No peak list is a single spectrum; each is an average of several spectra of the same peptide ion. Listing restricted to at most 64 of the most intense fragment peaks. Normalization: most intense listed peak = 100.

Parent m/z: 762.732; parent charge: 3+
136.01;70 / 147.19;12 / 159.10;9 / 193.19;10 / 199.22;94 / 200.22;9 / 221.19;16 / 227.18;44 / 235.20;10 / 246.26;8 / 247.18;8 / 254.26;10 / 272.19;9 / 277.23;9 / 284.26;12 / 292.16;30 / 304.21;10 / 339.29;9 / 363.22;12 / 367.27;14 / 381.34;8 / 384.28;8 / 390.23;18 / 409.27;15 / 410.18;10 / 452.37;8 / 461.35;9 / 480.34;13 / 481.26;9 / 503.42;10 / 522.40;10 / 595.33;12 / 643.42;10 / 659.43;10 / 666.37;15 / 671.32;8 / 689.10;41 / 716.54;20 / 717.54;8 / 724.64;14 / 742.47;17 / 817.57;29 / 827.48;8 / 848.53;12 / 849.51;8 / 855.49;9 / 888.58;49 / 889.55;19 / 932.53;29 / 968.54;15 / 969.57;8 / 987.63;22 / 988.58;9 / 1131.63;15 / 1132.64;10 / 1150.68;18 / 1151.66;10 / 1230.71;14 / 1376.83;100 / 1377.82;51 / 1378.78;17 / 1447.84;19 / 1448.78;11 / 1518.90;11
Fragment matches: {"147.19": "y1 +K", "246.26": "y2 +V", "409.27": "y3 +Y", "522.40": "y4 +L", "659.43": "y5 +H", "716.54": "y6 +G", "817.57": "y7 +T", "888.58": "y8 +A", "987.63": "y9 +V", "1150.68": "y10 +Y", "1376.83": "y12 +PE", "689.10": "y12 2+", "1447.84": "y13 +A", "724.64": "y13 2+", "1518.90": "y14 +A", "227.18": "b2 +II", "284.26": "b3 +G", "367.27": "b4-H2O", "199.22": "a2", "136.01": "imm Y", "717.54": "y6 M+1", "889.55": "y8 M+1", "988.58": "y9 M+1", "1151.66": "y10 M+1", "1377.82": "y12 M+1", "1448.78": "y13 M+1"}
Sequences that fit: {"IIGTYGYAAPEYVATGHLYVK": "secure"}
PTMs: none | Molecular formula: C109H160N24O30 | Calculated monoisotopic mass: 2285.1732 Da

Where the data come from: The specimen is from Zea mays. MS2 fragmentation method: HCD. Expect fragment mass errors of up to 0.5 m/z.